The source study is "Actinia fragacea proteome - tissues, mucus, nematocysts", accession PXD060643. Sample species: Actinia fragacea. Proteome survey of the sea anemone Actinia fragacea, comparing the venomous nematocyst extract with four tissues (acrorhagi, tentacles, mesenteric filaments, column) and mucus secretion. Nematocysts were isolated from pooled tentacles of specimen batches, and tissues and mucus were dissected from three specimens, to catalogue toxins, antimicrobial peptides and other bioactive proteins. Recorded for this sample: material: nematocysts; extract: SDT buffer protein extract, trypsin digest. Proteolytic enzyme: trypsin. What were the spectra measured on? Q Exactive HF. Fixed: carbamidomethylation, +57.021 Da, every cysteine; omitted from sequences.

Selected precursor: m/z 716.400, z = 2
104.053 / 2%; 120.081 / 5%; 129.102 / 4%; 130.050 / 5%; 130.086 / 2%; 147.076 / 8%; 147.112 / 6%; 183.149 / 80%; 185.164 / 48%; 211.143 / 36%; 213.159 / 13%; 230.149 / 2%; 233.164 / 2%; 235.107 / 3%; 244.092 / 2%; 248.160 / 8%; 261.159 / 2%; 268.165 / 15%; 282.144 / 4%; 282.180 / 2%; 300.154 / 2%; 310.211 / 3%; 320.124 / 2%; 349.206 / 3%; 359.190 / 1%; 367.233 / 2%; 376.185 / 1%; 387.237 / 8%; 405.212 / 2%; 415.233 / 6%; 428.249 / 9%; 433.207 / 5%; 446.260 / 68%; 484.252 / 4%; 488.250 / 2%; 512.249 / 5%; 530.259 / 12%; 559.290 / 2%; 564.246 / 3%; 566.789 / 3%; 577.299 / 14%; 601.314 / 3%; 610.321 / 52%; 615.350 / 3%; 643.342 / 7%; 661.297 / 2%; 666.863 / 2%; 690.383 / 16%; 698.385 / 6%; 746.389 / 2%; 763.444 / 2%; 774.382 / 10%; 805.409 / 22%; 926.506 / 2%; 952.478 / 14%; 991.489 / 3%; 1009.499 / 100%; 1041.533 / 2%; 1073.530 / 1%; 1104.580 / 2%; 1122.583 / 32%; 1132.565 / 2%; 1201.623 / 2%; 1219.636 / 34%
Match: VIPLGFDLMPTTK
Confidence in the match: 0.99
Other contenders: none found
Modifications: none | Molecular formula: C67H110N14O18S | Explained intensity: 88% | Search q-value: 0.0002 | Observed mass: 1430.785 Da | Order taken from the database: none
Ion assignments:
ion	m/z
y9	1009.499
int IP-CO	183.149
y4	446.260
y11^2	610.321
a2	185.164
int IP	211.143
y11	1219.636
y10	1122.583
y7	805.409
y6	690.383
int PLG	268.165
y8	952.478
y5	577.299
b2	213.159
int PLGFD	530.259
y4-H2O	428.249
y2	248.160
int PLGFDL	643.342
int PLGF	415.233
y1	147.112
imm(F)	120.081
int LGFD	433.207
y1-H2O	129.102
int PTT-H2O	282.144
b3	310.211
y3	349.206
y11-H2O^2	601.314
y9-H2O	991.489
y1-NH3	130.086
imm(M)	104.053
int GFD	320.124
y2-H2O	230.149
y10-H2O	1104.580
y5-H2O	559.290
int PTT	300.154
y11-H2O	1201.623
y12^2	666.863
int FDL	376.185